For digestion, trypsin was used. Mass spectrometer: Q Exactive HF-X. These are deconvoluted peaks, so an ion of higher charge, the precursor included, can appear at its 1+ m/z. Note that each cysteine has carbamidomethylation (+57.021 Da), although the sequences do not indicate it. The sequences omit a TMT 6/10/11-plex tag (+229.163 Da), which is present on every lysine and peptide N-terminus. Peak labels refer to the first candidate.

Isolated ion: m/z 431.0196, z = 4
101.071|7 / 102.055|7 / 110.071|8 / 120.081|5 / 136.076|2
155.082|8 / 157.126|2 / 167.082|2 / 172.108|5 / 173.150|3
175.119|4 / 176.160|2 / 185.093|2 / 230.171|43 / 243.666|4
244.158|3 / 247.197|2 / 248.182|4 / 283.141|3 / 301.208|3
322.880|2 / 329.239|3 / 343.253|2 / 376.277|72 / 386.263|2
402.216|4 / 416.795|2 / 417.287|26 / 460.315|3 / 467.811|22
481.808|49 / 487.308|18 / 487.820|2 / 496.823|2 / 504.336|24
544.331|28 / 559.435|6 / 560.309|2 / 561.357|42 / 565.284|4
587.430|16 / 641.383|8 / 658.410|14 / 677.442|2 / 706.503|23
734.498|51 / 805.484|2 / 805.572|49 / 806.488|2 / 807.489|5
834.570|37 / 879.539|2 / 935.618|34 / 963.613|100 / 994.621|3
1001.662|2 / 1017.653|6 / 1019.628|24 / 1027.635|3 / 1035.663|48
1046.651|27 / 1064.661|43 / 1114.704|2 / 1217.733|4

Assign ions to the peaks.
| m/z | ion |
|---|---|
| 101.071 | Q immonium |
| 102.055 | E immonium |
| 120.081 | F immonium |
| 155.082 | int PG |
| 230.171 | tag ion |
| 244.158 | y2-NH3++ |
| 283.141 | int PGQ |
| 376.277 | y1 |
| 417.287 | b3++ |
| 481.808 | b4++ |
| 487.308 | y2-NH3 |
| 504.336 | y2 |
| 544.331 | y3-NH3 |
| 559.435 | a1 |
| 561.357 | y3 |
| 587.430 | b1 |
| 641.383 | y4-NH3 |
| 658.410 | y4 |
| 706.503 | a2 |
| 734.498 | b2 |
| 805.572 | a3 |
| 1217.733 | b7 |

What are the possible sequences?
KFVETPGQK (confidence 0.99)

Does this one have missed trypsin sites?
1 altogether: after K1.